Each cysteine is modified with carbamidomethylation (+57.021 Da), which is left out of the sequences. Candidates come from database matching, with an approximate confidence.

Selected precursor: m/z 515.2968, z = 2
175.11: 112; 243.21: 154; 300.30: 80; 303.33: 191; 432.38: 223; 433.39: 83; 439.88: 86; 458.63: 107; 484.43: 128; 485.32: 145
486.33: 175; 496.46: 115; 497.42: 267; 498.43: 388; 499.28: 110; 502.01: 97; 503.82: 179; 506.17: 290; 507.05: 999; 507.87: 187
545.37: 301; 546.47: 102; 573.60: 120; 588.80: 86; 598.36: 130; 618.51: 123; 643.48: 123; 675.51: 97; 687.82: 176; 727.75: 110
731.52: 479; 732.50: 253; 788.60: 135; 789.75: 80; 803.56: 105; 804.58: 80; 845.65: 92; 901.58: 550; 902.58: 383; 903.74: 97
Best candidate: KGIWLEAGR - 99%
Calculated mass: 1028.5767 Da
Mass error: +2.3 ppm
Intensity explained: 42%
Bond coverage: 6 of 8
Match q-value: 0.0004
Protein's organism: Mus musculus
Measured neutral mass: 1028.579 Da
Order taken from the database: G2-I3, A7-G8
Labelled peaks:
175.11: y1
303.33: y3
432.38: y4
433.39: y4+i
485.32: b4
506.17: precursor-18^2
545.37: y5
546.47: y5+i
598.36: b5
731.52: y6
732.50: y6+i
901.58: y8
902.58: y8+i

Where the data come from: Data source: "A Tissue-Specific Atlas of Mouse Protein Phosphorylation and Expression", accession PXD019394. The origin of the sample is Mus musculus. Experimental condition: run type: fraction series; material: brain; extract: whole proteome, in-gel tryptic digest; fraction: 2. The proteins were cleaved with trypsin. Mass spectrometer: LTQ Orbitrap. Fragmentation method: CID. Fragments were measured at unit resolution, so match them within 0.5 m/z.